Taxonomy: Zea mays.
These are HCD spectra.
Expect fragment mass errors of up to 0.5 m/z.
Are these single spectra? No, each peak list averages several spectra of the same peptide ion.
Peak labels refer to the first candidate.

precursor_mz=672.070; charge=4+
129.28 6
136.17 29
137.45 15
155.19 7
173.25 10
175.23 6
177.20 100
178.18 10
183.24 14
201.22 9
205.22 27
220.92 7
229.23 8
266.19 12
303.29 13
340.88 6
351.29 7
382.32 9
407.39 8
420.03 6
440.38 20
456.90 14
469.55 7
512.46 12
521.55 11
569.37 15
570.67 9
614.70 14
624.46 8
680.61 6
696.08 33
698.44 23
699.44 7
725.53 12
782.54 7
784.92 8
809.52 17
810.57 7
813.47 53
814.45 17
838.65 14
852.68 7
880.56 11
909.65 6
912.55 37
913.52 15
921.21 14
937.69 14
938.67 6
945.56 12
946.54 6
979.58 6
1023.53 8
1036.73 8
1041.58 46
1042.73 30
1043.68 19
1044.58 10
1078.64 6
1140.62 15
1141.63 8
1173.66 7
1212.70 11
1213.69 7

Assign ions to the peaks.
imm. Y 136.17
y1 175.23
a2 177.20
b2 205.22
y4++ 220.92
y2-NH3 229.23
y3 303.29
y7++ 407.39
y4 440.38
y8++ 456.90
y9++ 521.55
y5 569.37
y16+++ 614.70
y18+++ 696.08
y6 or b7 698.44
y21+++ 784.92
y7 813.47
y7 iso1 814.45
y15++ 852.68
y8 912.55
y8 iso1 913.52
y16++ 921.21
y9-H2O 1023.53
y9 1041.58
y9 iso1 1042.73
y10 1140.62
y10 iso1 1141.63

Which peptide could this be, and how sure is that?
GFEGPLPFHLETGYVEVDEEHGAR, probability 99%